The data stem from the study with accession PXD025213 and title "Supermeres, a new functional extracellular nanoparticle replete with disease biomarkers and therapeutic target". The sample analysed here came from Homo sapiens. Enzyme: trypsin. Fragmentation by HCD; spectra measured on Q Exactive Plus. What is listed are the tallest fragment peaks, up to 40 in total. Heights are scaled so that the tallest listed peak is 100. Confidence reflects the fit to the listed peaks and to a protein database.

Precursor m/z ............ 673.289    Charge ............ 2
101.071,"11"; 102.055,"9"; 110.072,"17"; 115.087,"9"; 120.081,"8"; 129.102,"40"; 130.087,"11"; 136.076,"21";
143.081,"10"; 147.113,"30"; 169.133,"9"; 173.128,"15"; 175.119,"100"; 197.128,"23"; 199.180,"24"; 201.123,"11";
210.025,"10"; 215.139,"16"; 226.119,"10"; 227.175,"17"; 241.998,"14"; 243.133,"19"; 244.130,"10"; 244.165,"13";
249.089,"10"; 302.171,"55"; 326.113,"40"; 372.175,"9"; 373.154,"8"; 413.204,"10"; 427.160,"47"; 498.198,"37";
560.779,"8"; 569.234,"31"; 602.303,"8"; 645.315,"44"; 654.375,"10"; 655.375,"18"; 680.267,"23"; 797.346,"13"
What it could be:
1) AATM[+15.9949]SAVEAATC[+47.9847]R: highly likely, 90%
Mods: oxidation on M4 and trioxidation on C12; Elemental formula: C50H88N16O23S2; Theoretical neutral mass: 1344.5650 Da; Intensity explained: 43%; Bond coverage: 8 of 12; Protein match: Pyrroline-5-carboxylate reductase 3 (PYCR3, Q53H96); Position in protein: 255-267; Measured neutral mass: 1344.563 Da; Stretches of unproven order: M4-A6, V7-E8
Assigned peaks:
* 175.12 = y1
* 326.11 = y2
* 427.16 = y3
* 498.20 = y4
* 569.23 = y5
* 797.35 = y7
* 143.08 = b2
* 244.13 = b3
* 680.27 = y6-H2O
* 226.12 = b3-H2O
* 373.15 = b4-H2O
* 115.09 = a2
* 249.09 = internal TM[+15.9949]
* 102.06 = imm. E